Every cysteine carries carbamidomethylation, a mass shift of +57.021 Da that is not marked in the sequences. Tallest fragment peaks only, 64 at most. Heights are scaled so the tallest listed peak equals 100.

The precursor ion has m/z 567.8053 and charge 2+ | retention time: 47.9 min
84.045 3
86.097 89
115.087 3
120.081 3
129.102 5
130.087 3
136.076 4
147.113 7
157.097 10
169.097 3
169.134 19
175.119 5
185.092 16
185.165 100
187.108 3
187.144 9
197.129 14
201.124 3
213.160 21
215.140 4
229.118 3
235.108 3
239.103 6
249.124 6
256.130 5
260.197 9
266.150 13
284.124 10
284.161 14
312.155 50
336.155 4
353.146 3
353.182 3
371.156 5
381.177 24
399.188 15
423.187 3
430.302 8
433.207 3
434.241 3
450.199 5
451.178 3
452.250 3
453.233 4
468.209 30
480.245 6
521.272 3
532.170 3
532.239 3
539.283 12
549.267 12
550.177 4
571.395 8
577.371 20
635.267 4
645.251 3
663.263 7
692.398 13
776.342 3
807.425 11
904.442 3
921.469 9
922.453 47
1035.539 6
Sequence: VIN[+0.9840]DN[+0.9840]FGIIK
Reliability: 0.99
Formula: C52H83N11O17
Calculated monoisotopic mass: 1133.5968 Da
Error: -0.7 ppm
Explained intensity: 48%
Bond coverage: 8 of 9
Protein: Glyceraldehyde-3-phosphate dehydrogenase 2 (gap2, P80505)
Location: 165-174
Order taken from the database: G7-I8
Fragment assignments: 86.097: immonium L/I, 120.081: immonium F, 129.102: y(1)-H2O, 130.087: y(1)-NH3, 147.113: y(1), 185.165: a(2), 201.124: internal IN[+0.9840]-CO, 213.160: b(2), 229.118: internal IN[+0.9840], 260.197: y(2), 430.302: y(4), 433.207: internal N[+0.9840]FGI, 577.371: y(5), 692.398: y(6), 807.425: y(7), 904.442: y(8)-H2O, 922.453: y(8), 1035.539: y(9)

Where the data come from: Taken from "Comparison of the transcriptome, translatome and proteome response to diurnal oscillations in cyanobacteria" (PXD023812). Taxonomy: Synechocystis sp. PCC 6803 substr. GT-I. Protease: trypsin. Run on Q Exactive HF, fragmented with HCD.